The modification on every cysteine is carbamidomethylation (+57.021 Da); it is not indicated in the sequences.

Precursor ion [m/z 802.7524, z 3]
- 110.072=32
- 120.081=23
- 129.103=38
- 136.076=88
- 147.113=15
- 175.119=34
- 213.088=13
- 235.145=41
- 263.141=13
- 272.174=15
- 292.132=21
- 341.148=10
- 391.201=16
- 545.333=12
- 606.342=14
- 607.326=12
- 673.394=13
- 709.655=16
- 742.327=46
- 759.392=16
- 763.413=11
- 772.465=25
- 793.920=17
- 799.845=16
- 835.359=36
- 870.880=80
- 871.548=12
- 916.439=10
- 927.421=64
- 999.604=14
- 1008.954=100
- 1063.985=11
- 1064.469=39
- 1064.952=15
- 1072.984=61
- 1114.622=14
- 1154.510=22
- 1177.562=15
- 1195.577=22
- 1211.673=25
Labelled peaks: y1 +K (147.113); y5 (545.333); y6 +Q (673.394); y7 +V (772.465); y10 +GAV (999.604); y11 +D (1114.622); y12 +P (1211.673); y12²⁺ (606.342); y17²⁺ (793.920); b5 (607.326); b7 +GV (763.413); b13 (1195.577); b13-H2O (1177.562); a1 (129.103); internal PDGA (341.148); Imm-H (110.072)
Putative peptide: K(fo)ALHEGVGSGSGSPDGAVVQGLVEK
Confidence in the match: 0.35
Close rivals: something unlisted (0.65)
Precursor neutral mass: 2405.235 Da

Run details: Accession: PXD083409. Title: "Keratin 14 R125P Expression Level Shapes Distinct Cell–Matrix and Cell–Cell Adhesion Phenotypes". The sample originates from Homo sapiens. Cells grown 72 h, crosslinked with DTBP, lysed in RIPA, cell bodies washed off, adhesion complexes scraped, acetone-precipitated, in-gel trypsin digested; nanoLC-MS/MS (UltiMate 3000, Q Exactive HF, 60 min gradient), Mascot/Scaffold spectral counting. Experimental condition: material: integrin adhesion complexes from keratinocytes; time: 72 h culture; extract: DTBP-crosslinked integrin adhesion complex isolation, in-gel trypsin digestion. For digestion, trypsin was used. MS instrument: Q Exactive HF.